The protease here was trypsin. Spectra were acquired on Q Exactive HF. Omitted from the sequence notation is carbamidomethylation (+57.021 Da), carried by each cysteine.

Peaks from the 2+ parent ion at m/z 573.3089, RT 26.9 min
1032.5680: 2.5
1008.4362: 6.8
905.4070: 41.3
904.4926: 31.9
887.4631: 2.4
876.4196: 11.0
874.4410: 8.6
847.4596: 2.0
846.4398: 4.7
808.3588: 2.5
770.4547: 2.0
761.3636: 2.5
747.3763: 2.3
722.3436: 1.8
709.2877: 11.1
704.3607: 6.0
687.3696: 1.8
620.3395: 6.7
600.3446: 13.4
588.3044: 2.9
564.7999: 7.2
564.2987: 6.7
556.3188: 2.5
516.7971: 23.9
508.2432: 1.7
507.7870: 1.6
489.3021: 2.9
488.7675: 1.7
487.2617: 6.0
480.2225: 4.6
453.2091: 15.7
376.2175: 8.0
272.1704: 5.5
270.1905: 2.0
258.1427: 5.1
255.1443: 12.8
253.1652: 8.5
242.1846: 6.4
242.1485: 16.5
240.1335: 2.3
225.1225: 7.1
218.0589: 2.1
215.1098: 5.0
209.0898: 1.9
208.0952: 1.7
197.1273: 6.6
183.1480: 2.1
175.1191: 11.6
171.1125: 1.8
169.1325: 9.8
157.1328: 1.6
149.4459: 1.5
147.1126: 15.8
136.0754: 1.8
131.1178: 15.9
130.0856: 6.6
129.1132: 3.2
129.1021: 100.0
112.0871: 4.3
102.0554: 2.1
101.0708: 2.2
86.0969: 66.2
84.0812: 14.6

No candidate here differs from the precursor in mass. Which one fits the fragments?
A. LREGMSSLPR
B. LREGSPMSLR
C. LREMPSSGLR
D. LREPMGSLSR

A fits best. Matches among the b and y ions: 7 for A, 4 for B, 4 for C and 4 for D.

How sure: 99%
Fragment annotation: 86.10 immonium L/I | 255.14 y2-NH3 | 175.12 y1 | 876.42 y8 | 874.44 b8 | 253.17 b2-NH3 | 564.80 precursor-NH3²⁺ | 564.30 precursor-H2O²⁺ | 272.17 y2 | 112.09 immonium R-NH3 | 129.11 immonium R | 761.36 b7 | 747.38 y7 | 102.06 immonium E | 270.19 b2 | 508.24 y9-NH3²⁺
Further peaks fit a co-eluting peptide: LQPVNDSSMR (2+, m/z 573.78): 242.15 b2 | 480.22 y4 | 709.29 y6 | 808.36 y7 | 905.41 y8